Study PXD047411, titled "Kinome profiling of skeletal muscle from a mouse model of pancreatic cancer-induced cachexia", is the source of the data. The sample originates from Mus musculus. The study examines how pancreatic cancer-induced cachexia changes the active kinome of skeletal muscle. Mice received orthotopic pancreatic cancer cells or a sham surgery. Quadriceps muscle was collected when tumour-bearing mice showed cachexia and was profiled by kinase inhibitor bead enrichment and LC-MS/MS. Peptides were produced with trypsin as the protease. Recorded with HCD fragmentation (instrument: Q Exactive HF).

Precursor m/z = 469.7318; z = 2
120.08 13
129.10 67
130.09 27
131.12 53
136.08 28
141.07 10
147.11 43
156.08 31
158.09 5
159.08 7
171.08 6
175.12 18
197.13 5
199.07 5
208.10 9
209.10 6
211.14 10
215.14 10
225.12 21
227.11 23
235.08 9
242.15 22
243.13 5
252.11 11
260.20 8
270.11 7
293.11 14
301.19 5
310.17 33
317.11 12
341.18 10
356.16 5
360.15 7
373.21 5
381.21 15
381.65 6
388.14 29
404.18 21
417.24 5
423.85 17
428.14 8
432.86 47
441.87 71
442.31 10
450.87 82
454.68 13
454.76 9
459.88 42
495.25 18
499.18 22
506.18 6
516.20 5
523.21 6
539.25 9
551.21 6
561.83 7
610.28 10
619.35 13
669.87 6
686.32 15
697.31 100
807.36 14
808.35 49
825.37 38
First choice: IQSDNAYK
Confidence: secure, 99%
Modified residues: none; Chemical formula: C40H63N11O15; Monoisotopic mass: 937.4505 Da; Precursor error: -1.6 ppm; Bonds covered: 7 of 7; Protein's organism: Mus musculus; Precursor neutral mass: 937.449 Da; Specificity: one end was not made by the enzyme
Ion assignments:
m/z 129.10: y1-H2O
m/z 130.09: y1-NH3
m/z 136.08: immonium Y
m/z 147.11: y1
m/z 225.12: b2-NH3
m/z 242.15: b2
m/z 301.19: a3
m/z 310.17: y2
m/z 317.11: SDN internal
m/z 381.21: y3
m/z 388.14: SDNA internal
m/z 404.18: y7-H2O^2+
m/z 495.25: y4
m/z 610.28: y5
m/z 697.31: y6
m/z 807.36: y7-H2O
m/z 808.35: y7-NH3
m/z 825.37: y7